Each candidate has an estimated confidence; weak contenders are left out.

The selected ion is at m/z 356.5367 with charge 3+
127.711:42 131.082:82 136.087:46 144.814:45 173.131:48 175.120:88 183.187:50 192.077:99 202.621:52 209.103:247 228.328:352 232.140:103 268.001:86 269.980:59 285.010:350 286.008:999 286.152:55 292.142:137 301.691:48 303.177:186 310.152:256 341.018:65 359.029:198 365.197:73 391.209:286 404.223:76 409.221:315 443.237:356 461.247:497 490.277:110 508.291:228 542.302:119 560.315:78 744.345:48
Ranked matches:
1. AHTVVVGTAGR 0.99
Elemental formula: C45H78N16O14
Mass error: -0.1 ppm
Share of listed intensity explained: 53%
Cleavages seen: 9 of 10
Neutral mass: 1066.588 Da
Order taken from the database: A1-H2
Peak labels: {"y1": 175.120, "b2": 209.103, "y2": 232.140, "y3-NH3": 286.152, "b3-H2O": 292.142, "y3": 303.177, "b3": 310.152, "b4-H2O": 391.209, "y4": 404.223, "b4": 409.221, "y5-H2O": 443.237, "y5": 461.247, "b5-H2O": 490.277, "b5": 508.291, "y6-H2O": 542.302, "y6": 560.315}

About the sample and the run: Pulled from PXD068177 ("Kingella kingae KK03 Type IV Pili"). Material from Kingella kingae PYKK081 was analysed. Experimental condition: strain: KK03; genotype: wild type; material: purified type IV pili; medium: chocolate agar. Proteins were cut into peptides with trypsin. Measured on Orbitrap Exploris 480.